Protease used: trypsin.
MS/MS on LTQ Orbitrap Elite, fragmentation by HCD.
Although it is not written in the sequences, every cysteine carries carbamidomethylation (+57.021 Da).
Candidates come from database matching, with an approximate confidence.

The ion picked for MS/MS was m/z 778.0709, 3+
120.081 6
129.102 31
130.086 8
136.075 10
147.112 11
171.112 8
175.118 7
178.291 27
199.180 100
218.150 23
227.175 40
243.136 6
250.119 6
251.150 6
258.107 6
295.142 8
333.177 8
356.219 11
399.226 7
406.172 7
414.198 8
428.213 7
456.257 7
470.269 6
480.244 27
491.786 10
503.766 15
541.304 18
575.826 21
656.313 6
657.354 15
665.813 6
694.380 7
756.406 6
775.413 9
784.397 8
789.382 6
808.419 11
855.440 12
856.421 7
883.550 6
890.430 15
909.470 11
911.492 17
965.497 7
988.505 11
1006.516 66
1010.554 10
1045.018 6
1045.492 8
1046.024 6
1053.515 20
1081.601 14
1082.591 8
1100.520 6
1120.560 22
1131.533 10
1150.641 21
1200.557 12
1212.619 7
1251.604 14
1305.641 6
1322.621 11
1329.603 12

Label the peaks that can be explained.
120.081 -> imm. F, 129.102 -> y1-H2O, 130.086 -> y1-NH3, 147.112 -> y1, 171.112 -> int IG, 199.180 -> a2, 218.150 -> y2, 227.175 -> b2, 258.107 -> int DAA, 333.177 -> y3, 399.226 -> b4, 414.198 -> int PTNT, 456.257 -> b9^2+, 470.269 -> b5, 480.244 -> y4, 503.766 -> y9^2+, 541.304 -> b6, 694.380 -> y6, 808.419 -> y7, 909.470 -> y8, 911.492 -> b9, 988.505 -> y9-H2O, 1006.516 -> y9, 1010.554 -> b10, 1045.018 -> y20-NH3^2+, 1053.515 -> y20^2+, 1081.601 -> b11, 1120.560 -> y10, 1212.619 -> b12, 1251.604 -> y11, 1322.621 -> y12

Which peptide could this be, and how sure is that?
LIGDAAKNQVAMNPTNTIFDAK [99%]

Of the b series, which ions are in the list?
b2, b4, b5, b6, b9, b10, b11 and b12.

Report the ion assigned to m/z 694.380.
The ion observed at m/z 694.380 is y6. It represents the last 6 residues (TIFDAK), charge 1+.

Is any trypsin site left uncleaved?
1 found, after K7.

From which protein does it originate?
Heat shock-related 70 kDa protein 2 (Hspa2, P17156), residues 51 to 72 (shared; other genes: 1).